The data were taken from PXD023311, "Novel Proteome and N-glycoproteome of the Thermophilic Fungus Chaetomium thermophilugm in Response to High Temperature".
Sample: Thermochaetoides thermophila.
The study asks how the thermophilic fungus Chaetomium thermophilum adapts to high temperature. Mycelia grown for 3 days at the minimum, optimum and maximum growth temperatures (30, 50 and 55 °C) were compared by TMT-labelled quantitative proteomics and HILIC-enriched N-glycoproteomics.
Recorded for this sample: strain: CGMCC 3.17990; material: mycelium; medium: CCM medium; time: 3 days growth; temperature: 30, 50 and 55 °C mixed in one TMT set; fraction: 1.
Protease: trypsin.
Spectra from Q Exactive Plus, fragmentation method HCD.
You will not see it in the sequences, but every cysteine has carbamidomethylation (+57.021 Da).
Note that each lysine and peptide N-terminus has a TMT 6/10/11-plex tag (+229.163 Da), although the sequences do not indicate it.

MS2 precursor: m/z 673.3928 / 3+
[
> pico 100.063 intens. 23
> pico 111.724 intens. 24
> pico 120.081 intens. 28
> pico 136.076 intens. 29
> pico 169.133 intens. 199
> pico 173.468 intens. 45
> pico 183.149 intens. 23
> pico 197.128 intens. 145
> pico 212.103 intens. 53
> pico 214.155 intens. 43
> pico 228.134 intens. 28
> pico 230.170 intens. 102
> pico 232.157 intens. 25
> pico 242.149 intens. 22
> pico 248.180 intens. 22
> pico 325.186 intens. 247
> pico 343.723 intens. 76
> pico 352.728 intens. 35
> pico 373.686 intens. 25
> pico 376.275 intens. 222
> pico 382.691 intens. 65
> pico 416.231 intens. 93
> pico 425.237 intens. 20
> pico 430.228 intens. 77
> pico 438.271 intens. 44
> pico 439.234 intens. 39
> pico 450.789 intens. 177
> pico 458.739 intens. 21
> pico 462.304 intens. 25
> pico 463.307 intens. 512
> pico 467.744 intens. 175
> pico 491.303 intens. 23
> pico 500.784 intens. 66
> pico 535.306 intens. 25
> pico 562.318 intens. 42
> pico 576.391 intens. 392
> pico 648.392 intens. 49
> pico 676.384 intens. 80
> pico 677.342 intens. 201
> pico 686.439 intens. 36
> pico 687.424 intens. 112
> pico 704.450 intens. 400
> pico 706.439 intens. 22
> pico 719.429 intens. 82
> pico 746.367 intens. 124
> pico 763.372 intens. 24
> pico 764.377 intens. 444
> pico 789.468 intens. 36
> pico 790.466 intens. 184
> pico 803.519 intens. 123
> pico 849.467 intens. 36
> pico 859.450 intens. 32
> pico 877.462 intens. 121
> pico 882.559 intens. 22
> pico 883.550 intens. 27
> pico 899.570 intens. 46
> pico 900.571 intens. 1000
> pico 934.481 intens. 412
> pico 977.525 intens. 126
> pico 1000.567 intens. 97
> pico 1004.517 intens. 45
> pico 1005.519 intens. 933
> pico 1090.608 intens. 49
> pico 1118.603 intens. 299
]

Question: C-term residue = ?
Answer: K = lysine.

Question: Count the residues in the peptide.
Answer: Its length is 15 residues.

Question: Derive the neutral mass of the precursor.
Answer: Evaluating 3 × (m/z − 1.00728) gives 2017.157 Da.

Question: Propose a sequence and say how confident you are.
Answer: FNADSIGAIPVQLSK (almost certain)

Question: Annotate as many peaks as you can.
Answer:
900.571 → y6+
1005.519 → b8+
463.307 → y2+
764.377 → b5+
934.481 → b7+
704.450 → y4+
576.391 → y3+
1118.603 → b9+
325.186 → int(PVQ)
376.275 → y1+
677.342 → b4+
169.133 → int(PV-CO)
450.789 → y6++
197.128 → int(PV)
977.525 → a8+
746.367 → b5-H2O+
803.519 → y5+
877.462 → b6+
687.424 → y4-NH3+
230.170 → cleaved tag
343.723 → y4-H2O++
1090.608 → a9+
438.271 → int(IPVQ)
214.155 → int(QL-CO)
562.318 → b3+
849.467 → a6+
686.439 → y4-H2O+
352.728 → y4++
859.450 → b6-H2O+
120.081 → F immonium
228.134 → int(VQ)
883.550 → y6-NH3+
232.157 → y2++
882.559 → y6-H2O+
242.149 → int(QL)